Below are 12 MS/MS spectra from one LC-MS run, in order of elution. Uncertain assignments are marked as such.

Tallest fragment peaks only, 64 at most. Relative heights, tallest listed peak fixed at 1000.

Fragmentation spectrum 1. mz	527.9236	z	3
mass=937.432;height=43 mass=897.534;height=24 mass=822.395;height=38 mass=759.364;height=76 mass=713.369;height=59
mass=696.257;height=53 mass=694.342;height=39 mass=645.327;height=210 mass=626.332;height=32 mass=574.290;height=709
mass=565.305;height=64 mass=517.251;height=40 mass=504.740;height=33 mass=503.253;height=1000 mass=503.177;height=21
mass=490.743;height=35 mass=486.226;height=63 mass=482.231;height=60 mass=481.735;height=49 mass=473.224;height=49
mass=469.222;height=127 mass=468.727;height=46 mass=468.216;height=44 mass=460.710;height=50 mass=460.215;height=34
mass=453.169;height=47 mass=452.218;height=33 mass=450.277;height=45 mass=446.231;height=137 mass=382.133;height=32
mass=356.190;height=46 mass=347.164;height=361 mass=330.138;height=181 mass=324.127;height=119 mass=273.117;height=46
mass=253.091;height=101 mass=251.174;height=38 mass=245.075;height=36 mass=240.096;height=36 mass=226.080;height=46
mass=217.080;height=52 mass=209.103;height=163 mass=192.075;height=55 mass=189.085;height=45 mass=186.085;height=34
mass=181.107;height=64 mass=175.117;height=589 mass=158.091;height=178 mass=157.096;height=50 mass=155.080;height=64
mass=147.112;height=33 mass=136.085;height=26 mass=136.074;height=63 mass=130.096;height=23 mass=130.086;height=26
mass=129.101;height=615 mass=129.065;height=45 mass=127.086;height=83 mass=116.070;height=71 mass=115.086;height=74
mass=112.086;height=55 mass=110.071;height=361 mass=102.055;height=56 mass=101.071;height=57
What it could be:
1. LKAHDEQ(deam)NAAGVGDR (low, 60%)
2. LKAHDEQN(deam)AAGVGDR (very low, 35%)
The peaks do not settle the modification site.
Protein match: Small ribosomal subunit protein uS17 (rpsQ, Q9L0D1); Organism: Streptomyces coelicolor
What each peak is under the best match: 175.117 -> y1, 347.164 -> y3, 446.231 -> y4, 503.253 -> y5, 574.290 -> y6, 645.327 -> y7, 759.364 -> y8, 450.277 -> b4, 565.305 -> b5, 694.342 -> b6, 937.432 -> b8, 469.222 -> b8++, 504.740 -> b9++, 158.091 -> y1-NH3, 273.117 -> y2-NH3, 330.138 -> y3-NH3, 486.226 -> y5-NH3, 460.215 -> b8-H2O++, 460.710 -> b8-NH3++, 101.071 -> AG-CO internal, 129.065 -> AG internal, 129.101 -> GV-CO internal, 157.096 -> GV internal, 181.107 -> AH-CO internal, 186.085 -> NA internal, 209.103 -> AH internal, 217.080 -> DE-CO internal, 245.075 -> DE internal, 253.091 -> HD internal, 324.127 -> AHD internal, 382.133 -> HDE internal, 452.218 -> KAHD internal, 453.169 -> AHDE internal, 102.055 -> imm E, 110.071 -> imm H, 112.086 -> imm R-NH3

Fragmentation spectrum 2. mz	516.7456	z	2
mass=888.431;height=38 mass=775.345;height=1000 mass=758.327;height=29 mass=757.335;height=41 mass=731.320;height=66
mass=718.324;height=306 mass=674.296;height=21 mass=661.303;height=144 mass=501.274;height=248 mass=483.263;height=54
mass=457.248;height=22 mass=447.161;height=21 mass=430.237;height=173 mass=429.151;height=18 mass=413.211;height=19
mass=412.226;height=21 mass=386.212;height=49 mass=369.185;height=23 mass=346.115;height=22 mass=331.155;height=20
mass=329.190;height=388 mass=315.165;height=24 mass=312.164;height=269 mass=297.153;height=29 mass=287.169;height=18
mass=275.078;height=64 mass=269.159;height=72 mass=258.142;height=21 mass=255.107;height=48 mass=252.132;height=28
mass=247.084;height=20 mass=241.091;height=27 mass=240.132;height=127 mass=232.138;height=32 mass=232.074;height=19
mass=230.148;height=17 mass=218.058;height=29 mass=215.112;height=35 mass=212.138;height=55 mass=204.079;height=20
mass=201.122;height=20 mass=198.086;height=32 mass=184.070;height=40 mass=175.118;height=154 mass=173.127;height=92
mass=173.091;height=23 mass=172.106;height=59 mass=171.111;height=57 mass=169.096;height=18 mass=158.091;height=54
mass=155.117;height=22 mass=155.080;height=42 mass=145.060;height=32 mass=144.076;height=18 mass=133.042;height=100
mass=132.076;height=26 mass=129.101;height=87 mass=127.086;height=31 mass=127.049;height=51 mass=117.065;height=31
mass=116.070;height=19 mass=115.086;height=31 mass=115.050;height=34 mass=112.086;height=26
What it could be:
1. GSIGGC(cam)ATPGR (high, 99%)
Chemical formula: C40H69N15O15S; Protein match: Large ribosomal subunit protein uL3 (rplC, Q9L0E0); Organism: Streptomyces coelicolor
What each peak is: 175.118 -> y1, 232.138 -> y2, 329.190 -> y3, 430.237 -> y4, 501.274 -> y5, 661.303 -> y6, 331.155 -> y6++, 718.324 -> y7, 775.345 -> y8, 888.431 -> y9, 145.060 -> b2, 258.142 -> b3, 315.165 -> b4, 158.091 -> y1-NH3, 215.112 -> y2-NH3, 312.164 -> y3-NH3, 412.226 -> y4-H2O, 413.211 -> y4-NH3, 483.263 -> y5-H2O, 757.335 -> y8-H2O, 127.049 -> b2-H2O, 240.132 -> b3-H2O, 297.153 -> b4-H2O, 117.065 -> a2, 230.148 -> a3, 287.169 -> a4, 115.050 -> GG internal, 127.086 -> PG-CO internal, 155.080 -> PG internal, 171.111 -> IG internal, 173.091 -> AT internal, 173.127 -> SI-CO internal, 201.122 -> SI internal, 204.079 -> C(cam)A-CO internal, 218.058 -> GC(cam) internal, 232.074 -> C(cam)A internal, 275.078 -> GGC(cam) internal, 346.115 -> GGC(cam)A internal, 112.086 -> imm R-NH3, 133.042 -> imm C(cam)

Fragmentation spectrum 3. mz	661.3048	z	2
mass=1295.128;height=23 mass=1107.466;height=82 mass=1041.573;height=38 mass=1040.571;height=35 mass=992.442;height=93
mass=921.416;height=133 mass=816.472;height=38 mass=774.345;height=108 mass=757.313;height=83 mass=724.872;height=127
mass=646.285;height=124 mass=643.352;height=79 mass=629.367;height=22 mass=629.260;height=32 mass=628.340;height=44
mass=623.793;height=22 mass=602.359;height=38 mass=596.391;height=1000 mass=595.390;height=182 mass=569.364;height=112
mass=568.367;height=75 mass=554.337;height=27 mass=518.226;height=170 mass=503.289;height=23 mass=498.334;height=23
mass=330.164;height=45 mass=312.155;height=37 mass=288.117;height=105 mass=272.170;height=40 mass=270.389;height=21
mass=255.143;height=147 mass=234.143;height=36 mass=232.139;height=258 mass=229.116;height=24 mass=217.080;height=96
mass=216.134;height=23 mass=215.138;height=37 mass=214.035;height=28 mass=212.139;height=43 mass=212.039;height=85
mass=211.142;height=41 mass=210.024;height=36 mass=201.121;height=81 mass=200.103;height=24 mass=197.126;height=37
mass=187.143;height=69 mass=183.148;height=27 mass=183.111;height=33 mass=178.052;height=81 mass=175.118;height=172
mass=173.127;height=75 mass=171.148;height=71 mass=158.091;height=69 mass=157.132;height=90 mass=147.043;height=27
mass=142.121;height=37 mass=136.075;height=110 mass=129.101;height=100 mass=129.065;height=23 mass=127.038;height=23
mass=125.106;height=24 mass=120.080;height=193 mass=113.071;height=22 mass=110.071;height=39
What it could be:
1. LTDAFQQGGGN(deam)GR (high, 98%)
Chemical formula: C54H84N18O21; Protein match: Translation initiation factor IF-2 (infB, Q8CJQ8); Organism: Streptomyces coelicolor
What each peak is: 175.118 -> y1, 232.139 -> y2, 518.226 -> y6, 646.285 -> y7, 774.345 -> y8, 921.416 -> y9, 992.442 -> y10, 1107.466 -> y11, 215.138 -> b2, 330.164 -> b3, 158.091 -> y1-NH3, 629.260 -> y7-NH3, 757.313 -> y8-NH3, 197.126 -> b2-H2O, 312.155 -> b3-H2O, 187.143 -> a2, 288.117 -> TDA internal, 120.080 -> imm F

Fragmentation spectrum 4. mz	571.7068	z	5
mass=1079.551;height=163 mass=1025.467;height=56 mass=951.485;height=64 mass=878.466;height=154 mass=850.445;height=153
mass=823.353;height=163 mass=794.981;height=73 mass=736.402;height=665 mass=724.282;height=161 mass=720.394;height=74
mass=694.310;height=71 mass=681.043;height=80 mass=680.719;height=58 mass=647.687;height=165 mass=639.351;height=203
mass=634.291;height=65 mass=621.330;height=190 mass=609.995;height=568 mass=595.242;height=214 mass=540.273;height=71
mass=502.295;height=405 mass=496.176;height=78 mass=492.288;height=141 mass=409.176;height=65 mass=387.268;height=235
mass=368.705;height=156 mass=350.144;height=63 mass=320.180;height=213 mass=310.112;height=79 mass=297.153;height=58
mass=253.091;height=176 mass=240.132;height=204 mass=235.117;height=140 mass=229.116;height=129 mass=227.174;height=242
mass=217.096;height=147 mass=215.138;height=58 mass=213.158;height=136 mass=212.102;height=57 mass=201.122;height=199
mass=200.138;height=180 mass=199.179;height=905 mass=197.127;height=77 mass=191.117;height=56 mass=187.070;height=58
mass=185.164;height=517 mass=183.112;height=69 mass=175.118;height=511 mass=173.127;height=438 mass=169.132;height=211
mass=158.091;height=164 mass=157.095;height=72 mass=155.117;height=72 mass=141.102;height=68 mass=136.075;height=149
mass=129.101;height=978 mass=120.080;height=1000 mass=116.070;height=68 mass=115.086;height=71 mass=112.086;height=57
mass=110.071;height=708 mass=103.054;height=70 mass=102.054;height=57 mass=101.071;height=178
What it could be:
1. LLVGEGDHVEVGQKLTVGATNPHDVLR at M+1 (fairly high, 90%)
Chemical formula: C124H205N37O40; Protein match: DNA-directed RNA polymerase subunit beta' (rpoC, Q8CJT1); Organism: Streptomyces coelicolor
What each peak is: 175.118 -> y1, 387.268 -> y3, 502.295 -> y4, 639.351 -> y5, 320.180 -> y5++, 736.402 -> y6, 368.705 -> y6++, 850.445 -> y7, 951.485 -> y8, 1079.551 -> y10, 540.273 -> y10++, 227.174 -> b2, 158.091 -> y1-NH3, 199.179 -> a2, 310.112 -> GDH internal, 350.144 -> PHD internal, 409.176 -> GDHV internal, 101.071 -> imm Q, 102.054 -> imm E, 110.071 -> imm H, 112.086 -> imm R-NH3

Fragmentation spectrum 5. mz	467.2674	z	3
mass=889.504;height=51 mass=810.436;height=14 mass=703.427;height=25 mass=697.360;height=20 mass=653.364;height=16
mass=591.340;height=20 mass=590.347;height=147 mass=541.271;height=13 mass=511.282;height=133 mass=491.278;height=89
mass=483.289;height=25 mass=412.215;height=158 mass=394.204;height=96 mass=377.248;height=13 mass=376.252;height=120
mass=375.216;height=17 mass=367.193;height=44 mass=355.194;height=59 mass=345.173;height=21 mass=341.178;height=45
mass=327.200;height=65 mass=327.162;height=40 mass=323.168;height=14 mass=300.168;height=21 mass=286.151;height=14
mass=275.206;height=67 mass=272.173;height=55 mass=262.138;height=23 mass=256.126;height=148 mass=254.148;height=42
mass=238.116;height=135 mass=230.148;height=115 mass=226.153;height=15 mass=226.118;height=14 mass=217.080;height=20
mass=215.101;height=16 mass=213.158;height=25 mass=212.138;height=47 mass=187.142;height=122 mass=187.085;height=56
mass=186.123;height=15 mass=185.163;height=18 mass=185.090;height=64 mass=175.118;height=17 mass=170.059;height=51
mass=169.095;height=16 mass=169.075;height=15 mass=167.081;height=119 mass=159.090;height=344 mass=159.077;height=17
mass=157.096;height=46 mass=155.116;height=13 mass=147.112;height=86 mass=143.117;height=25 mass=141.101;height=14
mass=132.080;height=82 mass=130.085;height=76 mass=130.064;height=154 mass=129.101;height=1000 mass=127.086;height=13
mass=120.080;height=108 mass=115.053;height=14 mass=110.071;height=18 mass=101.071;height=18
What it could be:
1. (cam)-VPSAVWIVDTKK (fairly high, 90%)
Chemical formula: C65H106N16O18; Protein match: Small ribosomal subunit protein uS2 (rpsB, O31212); Organism: Streptomyces coelicolor
What each peak is: 147.112 -> y1, 275.206 -> y2, 376.252 -> y3, 491.278 -> y4, 590.347 -> y5, 703.427 -> y6, 889.504 -> y7, 157.096 -> b1, 254.148 -> b2, 341.178 -> b3, 412.215 -> b4, 511.282 -> b5, 697.360 -> b6, 810.436 -> b7, 130.085 -> y1-NH3, 323.168 -> b3-H2O, 394.204 -> b4-H2O, 129.101 -> a1, 226.153 -> a2, 483.289 -> a5, 167.081 -> PS-H2O internal, 185.090 -> PS internal, 185.163 -> IV-CO internal, 212.138 -> TK-H2O internal, 213.158 -> IV internal, 215.101 -> VD internal, 217.080 -> DT internal, 230.148 -> TK internal, 238.116 -> PSA-H2O internal, 256.126 -> PSA internal, 272.173 -> WI-CO internal, 286.151 -> VW internal, 300.168 -> WI internal, 327.162 -> DTK-H2O internal, 345.173 -> DTK internal, 355.194 -> PSAV internal, 541.271 -> PSAVW internal, 159.090 -> imm W

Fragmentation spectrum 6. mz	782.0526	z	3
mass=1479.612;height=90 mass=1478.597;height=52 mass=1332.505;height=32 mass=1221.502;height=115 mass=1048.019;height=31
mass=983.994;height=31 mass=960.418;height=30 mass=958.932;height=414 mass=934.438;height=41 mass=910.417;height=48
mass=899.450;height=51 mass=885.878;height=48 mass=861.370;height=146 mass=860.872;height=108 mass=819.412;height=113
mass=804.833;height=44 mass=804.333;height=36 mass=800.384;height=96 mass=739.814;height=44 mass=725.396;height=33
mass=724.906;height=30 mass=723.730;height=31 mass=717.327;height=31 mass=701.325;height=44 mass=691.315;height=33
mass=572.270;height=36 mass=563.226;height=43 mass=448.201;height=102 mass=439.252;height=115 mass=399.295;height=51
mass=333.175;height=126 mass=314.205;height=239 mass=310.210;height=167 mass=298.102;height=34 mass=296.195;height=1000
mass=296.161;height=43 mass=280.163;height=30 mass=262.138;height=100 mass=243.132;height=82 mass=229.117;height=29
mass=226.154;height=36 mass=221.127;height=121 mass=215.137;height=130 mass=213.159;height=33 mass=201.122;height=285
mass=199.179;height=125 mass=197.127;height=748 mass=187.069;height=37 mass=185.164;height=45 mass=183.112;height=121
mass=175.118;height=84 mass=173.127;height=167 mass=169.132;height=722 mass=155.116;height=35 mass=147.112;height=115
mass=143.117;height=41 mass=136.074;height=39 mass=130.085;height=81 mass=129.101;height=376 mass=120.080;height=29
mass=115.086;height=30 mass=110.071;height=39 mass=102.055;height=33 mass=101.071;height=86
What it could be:
1. LSLIPVIEGEAGDDDKKDDADK at M+1 (high, 99%)
Chemical formula: C99H163N25O40; Protein match: Polyribonucleotide nucleotidyltransferase (pnp, Q8CJQ6); Organism: Streptomyces coelicolor
What each peak is: 147.112 -> y1, 262.138 -> y2, 333.175 -> y3, 448.201 -> y4, 563.226 -> y5, 691.315 -> y6, 819.412 -> y7, 934.438 -> y8, 1221.502 -> y11, 1478.597 -> y14, 739.814 -> y14++, 804.333 -> y15++, 860.872 -> y16++, 910.417 -> y17++, 958.932 -> y18++, 201.122 -> b2, 314.205 -> b3, 129.101 -> y1-H2O, 130.085 -> y1-NH3, 183.112 -> b2-H2O, 296.195 -> b3-H2O, 173.127 -> a2, 169.132 -> PV-CO internal, 185.164 -> VI-CO internal, 187.069 -> EG internal, 197.127 -> PV internal, 213.159 -> VI internal, 215.137 -> IE-CO internal, 243.132 -> IE internal, 310.210 -> IPV internal, 439.252 -> PVIE internal, 102.055 -> imm E, 804.833 -> y15++ isotope, 861.370 -> y16++ isotope, 1479.612 -> y14 isotope

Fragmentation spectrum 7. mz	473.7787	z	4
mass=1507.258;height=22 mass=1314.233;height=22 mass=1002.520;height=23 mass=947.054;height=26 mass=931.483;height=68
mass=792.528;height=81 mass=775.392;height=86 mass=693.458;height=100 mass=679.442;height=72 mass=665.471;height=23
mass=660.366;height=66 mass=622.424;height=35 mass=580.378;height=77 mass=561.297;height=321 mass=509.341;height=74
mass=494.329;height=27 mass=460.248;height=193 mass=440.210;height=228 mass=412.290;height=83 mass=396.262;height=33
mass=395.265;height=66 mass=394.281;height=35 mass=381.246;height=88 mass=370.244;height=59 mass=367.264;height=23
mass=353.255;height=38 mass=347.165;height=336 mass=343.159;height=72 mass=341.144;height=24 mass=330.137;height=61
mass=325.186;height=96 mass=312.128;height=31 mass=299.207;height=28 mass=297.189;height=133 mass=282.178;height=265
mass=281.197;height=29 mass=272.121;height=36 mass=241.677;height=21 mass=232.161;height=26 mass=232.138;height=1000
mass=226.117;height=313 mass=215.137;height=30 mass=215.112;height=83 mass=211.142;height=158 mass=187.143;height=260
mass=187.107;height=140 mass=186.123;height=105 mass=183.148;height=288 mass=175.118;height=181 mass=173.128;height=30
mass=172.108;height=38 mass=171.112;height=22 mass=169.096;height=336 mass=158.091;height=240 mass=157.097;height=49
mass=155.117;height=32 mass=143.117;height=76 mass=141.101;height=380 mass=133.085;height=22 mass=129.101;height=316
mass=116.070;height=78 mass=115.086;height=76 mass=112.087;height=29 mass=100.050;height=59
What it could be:
1. IGKLPIAVPAGVDVTIDGR at M+1 (high, 99%)
Chemical formula: C85H147N23O25; Protein match: Large ribosomal subunit protein uL6 (rplF, P46786); Organism: Streptomyces coelicolor
What each peak is: 175.118 -> y1, 232.138 -> y2, 347.165 -> y3, 460.248 -> y4, 561.297 -> y5, 660.366 -> y6, 775.392 -> y7, 931.483 -> y9, 1002.520 -> y10, 171.112 -> b2, 299.207 -> b3, 412.290 -> b4, 509.341 -> b5, 622.424 -> b6, 693.458 -> b7, 792.528 -> b8, 158.091 -> y1-NH3, 215.112 -> y2-NH3, 330.137 -> y3-NH3, 281.197 -> b3-H2O, 282.178 -> b3-NH3, 141.101 -> b3-H2O++, 394.281 -> b4-H2O, 395.265 -> b4-NH3, 143.117 -> a2, 665.471 -> a7, 129.101 -> GV-CO internal, 157.097 -> GV internal, 169.096 -> PA internal, 183.148 -> LP-CO internal, 186.123 -> GK internal, 187.143 -> TI-CO internal, 211.142 -> LP internal, 215.137 -> TI internal, 226.117 -> PAG internal, 272.121 -> GVD internal, 325.186 -> VPAG internal, 343.159 -> AGVD internal, 381.246 -> PIAV internal, 440.210 -> PAGVD internal, 112.087 -> imm R-NH3

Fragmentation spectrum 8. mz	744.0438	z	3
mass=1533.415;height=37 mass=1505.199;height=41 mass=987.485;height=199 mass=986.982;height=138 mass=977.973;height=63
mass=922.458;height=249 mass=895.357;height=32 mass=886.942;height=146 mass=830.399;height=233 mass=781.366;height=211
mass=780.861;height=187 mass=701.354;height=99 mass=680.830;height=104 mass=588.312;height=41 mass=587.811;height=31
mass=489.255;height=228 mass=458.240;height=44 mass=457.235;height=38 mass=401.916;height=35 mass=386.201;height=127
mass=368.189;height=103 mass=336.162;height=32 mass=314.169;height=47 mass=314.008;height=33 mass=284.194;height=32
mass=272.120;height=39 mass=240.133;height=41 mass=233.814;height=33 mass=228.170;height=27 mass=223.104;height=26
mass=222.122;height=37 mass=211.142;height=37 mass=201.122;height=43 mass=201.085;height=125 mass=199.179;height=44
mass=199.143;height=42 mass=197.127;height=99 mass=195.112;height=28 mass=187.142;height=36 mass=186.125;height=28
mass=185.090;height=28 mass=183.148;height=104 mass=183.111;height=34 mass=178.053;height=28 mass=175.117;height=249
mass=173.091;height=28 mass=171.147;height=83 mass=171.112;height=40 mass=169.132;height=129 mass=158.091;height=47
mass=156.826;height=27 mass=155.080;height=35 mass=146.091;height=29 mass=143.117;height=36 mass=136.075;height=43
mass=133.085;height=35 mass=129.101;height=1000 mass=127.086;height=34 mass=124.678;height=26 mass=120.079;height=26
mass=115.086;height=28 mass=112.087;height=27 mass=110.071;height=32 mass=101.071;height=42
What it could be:
1. GAKEALVAEAEELARSDQWR at M+1 (fairly high, 90%)
Chemical formula: C95H153N29O33; Protein match: DUF349 domain-containing protein (SCO1511, Q8CK26); Organism: Streptomyces coelicolor
What each peak is: 175.117 -> y1, 489.255 -> y3, 680.830 -> y11++, 780.861 -> y13++, 830.399 -> y14++, 886.942 -> y15++, 922.458 -> y16++, 986.982 -> y17++, 386.201 -> b4, 457.235 -> b5, 158.091 -> y1-NH3, 977.973 -> y17-H2O++, 240.133 -> b3-NH3, 120.079 -> b3-H2O++, 368.189 -> b4-H2O, 185.090 -> b4-NH3++, 101.071 -> a2, 272.120 -> AEA internal, 284.194 -> ALV internal, 314.169 -> EAL internal, 112.087 -> imm R-NH3, 781.366 -> y13++ isotope, 987.485 -> y17++ isotope

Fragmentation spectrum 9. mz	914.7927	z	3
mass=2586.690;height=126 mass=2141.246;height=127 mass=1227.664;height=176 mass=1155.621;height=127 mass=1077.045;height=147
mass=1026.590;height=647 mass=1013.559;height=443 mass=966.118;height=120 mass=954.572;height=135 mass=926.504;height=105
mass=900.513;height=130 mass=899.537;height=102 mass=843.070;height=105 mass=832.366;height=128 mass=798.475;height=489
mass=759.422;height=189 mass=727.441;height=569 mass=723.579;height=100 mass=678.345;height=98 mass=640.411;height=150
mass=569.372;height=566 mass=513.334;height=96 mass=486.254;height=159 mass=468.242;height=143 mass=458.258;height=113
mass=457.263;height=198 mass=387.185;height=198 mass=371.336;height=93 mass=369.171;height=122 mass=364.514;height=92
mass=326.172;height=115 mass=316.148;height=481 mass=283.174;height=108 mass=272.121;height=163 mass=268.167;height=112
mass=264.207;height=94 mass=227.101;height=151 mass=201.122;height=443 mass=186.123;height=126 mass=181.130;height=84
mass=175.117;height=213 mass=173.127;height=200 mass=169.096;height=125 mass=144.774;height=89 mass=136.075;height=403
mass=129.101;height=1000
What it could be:
1. SLDAVVEDC(cam)VNGVGVDVNTASAPLLAR at M+1 (medium, 80%)
2. SLDAVVEDC(cam)VN(deam)GVGVDVNTASAPLLAR (very low, 10%)
The 1 Da shift has two readings: isotope or deamidation.
Protein match: Transcriptional accessory protein (SCO6743, Q9X7P9); Organism: Streptomyces coelicolor
What each peak is under the best match: 175.117 -> y1, 569.372 -> y5, 640.411 -> y6, 727.441 -> y7, 798.475 -> y8, 899.537 -> y9, 1013.559 -> y10, 1227.664 -> y12, 201.122 -> b2, 316.148 -> b3, 387.185 -> b4, 486.254 -> b5, 369.171 -> b4-H2O, 468.242 -> b5-H2O, 173.127 -> a2, 458.258 -> a5, 169.096 -> AP internal, 272.121 -> GVD internal

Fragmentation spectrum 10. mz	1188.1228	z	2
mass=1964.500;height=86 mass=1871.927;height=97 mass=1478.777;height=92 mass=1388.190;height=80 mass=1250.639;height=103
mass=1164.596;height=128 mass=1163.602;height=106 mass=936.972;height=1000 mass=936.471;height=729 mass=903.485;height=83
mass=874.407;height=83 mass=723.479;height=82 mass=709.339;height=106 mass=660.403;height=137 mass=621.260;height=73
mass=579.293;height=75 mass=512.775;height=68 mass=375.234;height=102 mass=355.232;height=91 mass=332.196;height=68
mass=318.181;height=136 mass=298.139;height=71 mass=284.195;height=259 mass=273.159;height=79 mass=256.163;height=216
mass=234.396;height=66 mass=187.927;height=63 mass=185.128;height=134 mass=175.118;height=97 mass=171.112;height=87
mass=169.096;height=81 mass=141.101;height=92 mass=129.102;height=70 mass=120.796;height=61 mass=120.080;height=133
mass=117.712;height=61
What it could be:
1. VALAFPPAENLSPYGADATLLSR at M+2 (fairly high, 90%)
Chemical formula: C108H169N27O33; Protein match: Solute-binding lipoprotein (SCO6644, O86690); Organism: Streptomyces coelicolor
What each peak is: 175.118 -> y1, 375.234 -> y3, 660.403 -> y6, 903.485 -> y9, 1163.602 -> y11, 1250.639 -> y12, 1871.927 -> y18, 936.471 -> y18++, 171.112 -> b2, 284.195 -> b3, 355.232 -> b4, 256.163 -> ALA internal, 298.139 -> PAE internal, 332.196 -> LAF internal, 120.080 -> imm F, 936.972 -> y18++ isotope, 1164.596 -> y11 isotope

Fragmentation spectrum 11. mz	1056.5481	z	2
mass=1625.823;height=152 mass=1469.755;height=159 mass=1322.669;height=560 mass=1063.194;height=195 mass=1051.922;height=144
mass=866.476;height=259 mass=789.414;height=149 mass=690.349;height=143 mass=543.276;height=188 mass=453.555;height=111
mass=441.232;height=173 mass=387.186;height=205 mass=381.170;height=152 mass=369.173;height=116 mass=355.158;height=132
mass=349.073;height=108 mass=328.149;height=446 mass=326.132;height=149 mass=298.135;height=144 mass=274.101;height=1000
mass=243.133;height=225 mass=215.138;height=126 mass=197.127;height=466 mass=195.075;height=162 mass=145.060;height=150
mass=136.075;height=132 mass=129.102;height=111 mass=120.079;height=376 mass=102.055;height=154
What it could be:
1. SGEIVGVFPEATISESFTLK at M+1 (fairly high, 90%)
Chemical formula: C96H151N21O32; Protein match: Acyltransferase (SCO1085, Q9K3R3); Organism: Streptomyces coelicolor
What each peak is: 1322.669 -> y12, 1469.755 -> y13, 1625.823 -> y15, 145.060 -> b2, 274.101 -> b3, 387.186 -> b4, 543.276 -> b6, 789.414 -> b8, 129.102 -> y1-H2O, 369.173 -> b4-H2O, 197.127 -> TI-H2O internal, 215.138 -> TI internal, 243.133 -> EI internal, 102.055 -> imm E, 120.079 -> imm F

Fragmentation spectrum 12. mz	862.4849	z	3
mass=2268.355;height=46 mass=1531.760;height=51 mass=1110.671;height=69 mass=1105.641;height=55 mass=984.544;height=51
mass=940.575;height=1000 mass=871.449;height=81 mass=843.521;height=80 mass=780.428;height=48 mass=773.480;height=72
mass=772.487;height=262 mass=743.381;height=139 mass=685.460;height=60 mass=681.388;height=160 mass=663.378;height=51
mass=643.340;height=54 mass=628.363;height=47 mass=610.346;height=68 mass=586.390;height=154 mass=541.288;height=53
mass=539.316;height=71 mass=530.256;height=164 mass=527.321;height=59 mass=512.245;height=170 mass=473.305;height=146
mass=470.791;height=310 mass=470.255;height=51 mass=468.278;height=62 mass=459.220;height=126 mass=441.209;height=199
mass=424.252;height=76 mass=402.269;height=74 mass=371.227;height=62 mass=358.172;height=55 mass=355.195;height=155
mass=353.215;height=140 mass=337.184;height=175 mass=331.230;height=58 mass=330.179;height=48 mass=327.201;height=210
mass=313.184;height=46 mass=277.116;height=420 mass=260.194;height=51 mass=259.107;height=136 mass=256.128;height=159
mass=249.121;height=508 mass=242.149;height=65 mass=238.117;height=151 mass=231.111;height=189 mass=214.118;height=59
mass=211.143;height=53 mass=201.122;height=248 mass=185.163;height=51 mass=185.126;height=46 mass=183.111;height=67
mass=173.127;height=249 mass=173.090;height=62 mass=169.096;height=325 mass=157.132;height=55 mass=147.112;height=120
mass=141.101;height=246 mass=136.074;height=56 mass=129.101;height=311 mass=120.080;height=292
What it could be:
1. EFVTALQLDTKLDGIPASVLAAALK at M+1 (medium, 75%)
2. EFVTALQ(deam)LDTKLDGIPASVLAAALK (very low, 20%)
The 1 Da shift has two readings: isotope or deamidation.
Protein match: Polyribonucleotide nucleotidyltransferase (pnp, Q8CJQ6); Organism: Streptomyces coelicolor
What each peak is under the best match: 147.112 -> y1, 260.194 -> y2, 331.230 -> y3, 402.269 -> y4, 473.305 -> y5, 586.390 -> y6, 685.460 -> y7, 772.487 -> y8, 843.521 -> y9, 940.575 -> y10, 470.791 -> y10++, 1110.671 -> y12, 277.116 -> b2, 129.101 -> y1-H2O, 259.107 -> b2-H2O, 358.172 -> b3-H2O, 459.220 -> b4-H2O, 530.256 -> b5-H2O, 643.340 -> b6-H2O, 249.121 -> a2, 141.101 -> PA-CO internal, 157.132 -> AL-CO internal, 169.096 -> PA internal, 173.090 -> TA internal, 173.127 -> VT-CO internal, 183.111 -> VT-H2O internal, 185.126 -> AL internal, 201.122 -> VT internal, 211.143 -> IP internal, 214.118 -> AAA internal, 238.117 -> PAS-H2O internal, 242.149 -> LQ internal, 256.128 -> PAS internal, 313.184 -> ALQ internal, 327.201 -> LAAA internal, 355.195 -> PASV internal, 371.227 -> ASVL internal, 468.278 -> PASVL internal, 470.255 -> LQLD internal, 539.316 -> PASVLA internal, 120.080 -> imm F

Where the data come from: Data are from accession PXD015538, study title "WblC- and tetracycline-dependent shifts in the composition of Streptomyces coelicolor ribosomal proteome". Species of origin: Streptomyces coelicolor A3(2). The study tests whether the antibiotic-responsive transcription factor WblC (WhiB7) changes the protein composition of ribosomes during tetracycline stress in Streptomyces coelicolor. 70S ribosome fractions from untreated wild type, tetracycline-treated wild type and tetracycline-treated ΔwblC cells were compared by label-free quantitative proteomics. Peptides were generated by digestion with trypsin. Data were collected with HCD fragmentation on Q Exactive.